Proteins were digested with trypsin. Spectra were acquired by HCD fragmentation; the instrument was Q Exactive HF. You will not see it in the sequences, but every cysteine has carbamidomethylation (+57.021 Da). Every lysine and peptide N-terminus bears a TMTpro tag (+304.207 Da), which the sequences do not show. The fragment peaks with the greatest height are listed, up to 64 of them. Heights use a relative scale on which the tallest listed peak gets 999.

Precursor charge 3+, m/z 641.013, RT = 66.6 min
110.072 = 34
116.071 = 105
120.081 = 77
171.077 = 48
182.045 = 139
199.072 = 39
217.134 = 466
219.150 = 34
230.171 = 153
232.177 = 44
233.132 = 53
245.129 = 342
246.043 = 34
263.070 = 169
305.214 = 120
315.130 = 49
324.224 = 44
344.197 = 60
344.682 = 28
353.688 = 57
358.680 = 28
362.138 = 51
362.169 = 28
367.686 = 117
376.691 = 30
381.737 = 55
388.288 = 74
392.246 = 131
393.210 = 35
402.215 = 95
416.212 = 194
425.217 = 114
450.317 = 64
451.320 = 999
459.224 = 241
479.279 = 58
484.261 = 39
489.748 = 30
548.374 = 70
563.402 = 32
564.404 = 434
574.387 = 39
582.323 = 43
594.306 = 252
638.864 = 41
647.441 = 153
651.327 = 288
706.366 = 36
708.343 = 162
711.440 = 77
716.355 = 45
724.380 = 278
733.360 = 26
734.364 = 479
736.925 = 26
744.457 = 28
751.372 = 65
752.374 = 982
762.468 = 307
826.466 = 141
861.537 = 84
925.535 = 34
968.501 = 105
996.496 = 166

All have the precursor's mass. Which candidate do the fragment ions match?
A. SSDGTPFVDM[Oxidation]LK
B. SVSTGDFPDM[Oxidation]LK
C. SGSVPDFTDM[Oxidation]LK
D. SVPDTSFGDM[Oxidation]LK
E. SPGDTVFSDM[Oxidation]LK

A, i.e. SSDGTPFVDM[Oxidation]LK.

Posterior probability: 0.99
Peak identities: y1 451.320, b5 752.374, b5-H2O 734.364, int. PF-CO 217.134, y2 564.404, int. PF 245.129, y4-CH4SO 762.468, b4 651.327, a5 724.380, b3 594.306, int. PFVD 459.224, int. DM[Oxidation] 263.070, b7 996.496, y3-CH4SO 647.441, y4 826.466, b1 392.246, whole tag 305.214, a7 968.501, y5-CH4SO 861.537, imm(F) 120.081, y3 711.440, int. PFV 344.197, b2 479.279, int. VDM[Oxidation] 362.138, y5 925.535, int. FVD 362.169